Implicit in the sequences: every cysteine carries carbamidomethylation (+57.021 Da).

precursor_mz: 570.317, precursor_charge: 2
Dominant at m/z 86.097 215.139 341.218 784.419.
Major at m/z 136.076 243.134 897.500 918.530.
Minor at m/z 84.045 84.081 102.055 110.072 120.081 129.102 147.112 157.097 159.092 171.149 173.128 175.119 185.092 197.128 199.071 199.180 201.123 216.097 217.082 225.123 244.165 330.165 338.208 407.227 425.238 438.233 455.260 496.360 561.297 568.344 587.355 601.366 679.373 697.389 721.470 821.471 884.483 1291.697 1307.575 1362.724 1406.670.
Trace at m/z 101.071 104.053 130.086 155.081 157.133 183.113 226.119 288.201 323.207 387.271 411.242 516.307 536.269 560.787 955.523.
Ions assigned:
147.112,y_1 +K
244.165,y_2 +P
341.218,y_3 +P
455.260,y_4 +N
568.344,y_5 +L
697.389,y_6 +E
784.419,y_7 +S
897.500,y_8 +L
243.134,b_2 +EL
129.102,y_1-H2O
130.086,y_1-NH3
323.207,y_3-H2O
438.233,y_4-NH3
679.373,y_6-H2O
225.123,b_2-H2O
338.208,b_3-H2O
425.238,b_4-H2O
102.055,a_1
215.139,a_2
173.128,int(LS-CO)
183.113,int(LS-H2O)
199.071,int(SE-H2O)
201.123,int(LS)
217.082,int(SE)
330.165,int(LSE)
84.045,immonium E-H2O
84.081,immonium K-NH3
86.097,immonium L/I
Peptide: ELLSELNPPK (prob. 99%)
Elemental formula: C51H86N12O17
Matched intensity: 68%
Backbone bonds with an ion: 8 of 9
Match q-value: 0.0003
Neutral mass: 1138.619 Da
Order not fixed by the main ion series: E1-L2

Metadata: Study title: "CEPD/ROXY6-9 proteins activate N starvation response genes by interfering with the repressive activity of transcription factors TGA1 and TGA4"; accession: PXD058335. Taxonomy: Arabidopsis thaliana. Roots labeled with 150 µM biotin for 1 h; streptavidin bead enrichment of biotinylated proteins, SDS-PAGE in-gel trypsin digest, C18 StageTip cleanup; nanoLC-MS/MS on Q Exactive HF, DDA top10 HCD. Sample conditions: strain: Col-0; material: root; treatment: biotin 150 µM, 1 h; extract: streptavidin pull-down of biotinylated proteins. The proteins had been digested by trypsin. The experiment used Q Exactive HF as its mass spectrometer. Charge deconvolution was applied to those fragments whose charge was readable.